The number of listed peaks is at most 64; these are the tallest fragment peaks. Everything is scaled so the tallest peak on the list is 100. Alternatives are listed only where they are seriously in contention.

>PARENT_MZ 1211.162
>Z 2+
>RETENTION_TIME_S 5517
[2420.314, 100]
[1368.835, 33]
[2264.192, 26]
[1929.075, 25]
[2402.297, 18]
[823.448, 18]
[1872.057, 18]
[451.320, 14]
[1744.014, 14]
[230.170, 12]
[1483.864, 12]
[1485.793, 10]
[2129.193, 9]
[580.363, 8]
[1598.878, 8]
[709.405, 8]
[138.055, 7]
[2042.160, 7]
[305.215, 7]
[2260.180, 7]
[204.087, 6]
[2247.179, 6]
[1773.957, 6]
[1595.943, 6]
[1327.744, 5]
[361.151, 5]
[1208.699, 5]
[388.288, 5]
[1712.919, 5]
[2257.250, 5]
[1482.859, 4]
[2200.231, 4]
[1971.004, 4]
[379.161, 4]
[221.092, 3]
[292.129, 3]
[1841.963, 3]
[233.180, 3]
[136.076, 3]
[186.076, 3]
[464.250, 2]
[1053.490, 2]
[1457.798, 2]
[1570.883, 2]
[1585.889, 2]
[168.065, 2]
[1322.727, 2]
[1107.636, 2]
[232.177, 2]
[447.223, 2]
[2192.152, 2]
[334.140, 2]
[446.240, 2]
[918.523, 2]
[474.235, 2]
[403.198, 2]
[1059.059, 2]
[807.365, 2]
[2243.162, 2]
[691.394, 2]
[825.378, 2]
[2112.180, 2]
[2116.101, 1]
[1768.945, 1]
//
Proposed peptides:
1. YGASIGEFIDK(tmtpro)LNEEK(tmtpro) (confident)
Mods: a TMTpro tag on K11 and a TMTpro tag on K16; Elemental formula: C97[13C]14H175N21[15N]4O34; Monoisotopic mass: 2420.3084 Da; Intensity explained: 37%; Bonds covered: 12 of 15; Organism: Rattus norvegicus; Observed mass: 2420.309 Da; Order taken from the database: Y1-G2, I5-E7
Identified fragments:
136.076  imm. Y
221.092  b2
292.129  b3
305.215  intact tag
334.140  int(GEF)
361.151  b4-H2O
379.161  b4
447.223  int(IGEF)
451.320  y1
474.235  b5-H2O
580.363  y2
691.394  y3-H2O
709.405  y3
807.365  b8-H2O
823.448  y4
825.378  b8
918.523  y5-H2O
1053.490  b10
1368.835  y6
1457.798  a11
1483.864  y7
1485.793  b11
1570.883  a12
1598.878  b12
1712.919  b13
1744.014  y9
1841.963  b14
1971.004  b15
2112.180  y13-H2O

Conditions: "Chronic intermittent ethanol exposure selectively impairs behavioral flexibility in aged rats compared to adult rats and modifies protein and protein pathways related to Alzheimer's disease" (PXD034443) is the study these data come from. This one is from Rattus norvegicus. Experimental condition: material: hippocampus; time: young adult (8 weeks old at start); tmt mix: ethanol gavage and water gavage rats; fraction: 1. Digestion: trypsin. The experiment used Q Exactive HF as its mass spectrometer.